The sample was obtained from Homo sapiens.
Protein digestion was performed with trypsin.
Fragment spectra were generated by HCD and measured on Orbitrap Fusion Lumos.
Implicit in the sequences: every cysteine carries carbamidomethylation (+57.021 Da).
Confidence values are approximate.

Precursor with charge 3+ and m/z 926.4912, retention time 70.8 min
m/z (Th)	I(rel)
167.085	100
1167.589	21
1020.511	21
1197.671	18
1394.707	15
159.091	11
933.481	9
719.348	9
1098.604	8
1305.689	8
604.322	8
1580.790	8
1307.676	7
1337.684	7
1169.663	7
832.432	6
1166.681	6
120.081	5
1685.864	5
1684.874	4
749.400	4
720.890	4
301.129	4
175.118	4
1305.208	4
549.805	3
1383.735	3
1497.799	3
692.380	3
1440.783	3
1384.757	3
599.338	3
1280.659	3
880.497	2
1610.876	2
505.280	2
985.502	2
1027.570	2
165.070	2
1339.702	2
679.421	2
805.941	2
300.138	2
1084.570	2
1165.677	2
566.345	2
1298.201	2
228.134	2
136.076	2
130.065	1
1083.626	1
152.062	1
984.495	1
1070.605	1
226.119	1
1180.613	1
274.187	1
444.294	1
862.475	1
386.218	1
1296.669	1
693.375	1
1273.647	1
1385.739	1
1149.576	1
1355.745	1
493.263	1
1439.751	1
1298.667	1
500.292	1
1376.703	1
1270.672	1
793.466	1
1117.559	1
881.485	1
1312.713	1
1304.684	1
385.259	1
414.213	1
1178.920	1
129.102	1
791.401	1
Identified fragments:
  175.12 y1 +R
  274.19 y2 +V
  444.29 y4 +GL
  604.32 y5 +C
  719.35 y6 +D
  832.43 y7 +I
  933.48 y8 +T
  1020.51 y9 +S
  1167.59 y10 +F
  1280.66 y11 +L
  1337.68 y12 +G
  1394.71 y13 +G
  1580.79 y14 +W
  566.35 b5
  679.42 b6 +I
  793.47 b8 +GG
  880.50 b9 +S
  1027.57 b10 +F
  1098.60 b11 +A
  549.81 b11^2
  1197.67 b12 +V
  599.34 b12^2
  692.38 b13^2 +W
  1440.78 b14 +G
  720.89 b14^2
  1497.80 b15 +G
  749.40 b15^2
  1610.88 b16 +L
  805.94 b16^2
  1149.58 y10-H2O
  1376.70 y13-H2O
  984.50 y18-NH3^2
  505.28 b10-H2O^2
  1070.61 a11
  226.12 internal PQ
  228.13 internal IGG
  301.13 internal WGG
  414.21 internal AVWG
  120.08 imm F
  159.09 imm W
Top candidate: IRAPQIGGSFAVWGGLFSTIDCGLVR [0.99]
PTMs: only the fixed ones; Calculated monoisotopic mass: 2776.4483 Da; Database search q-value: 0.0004; Species: Homo sapiens; Order not fixed by the main ion series: I1-Q5, G23-L24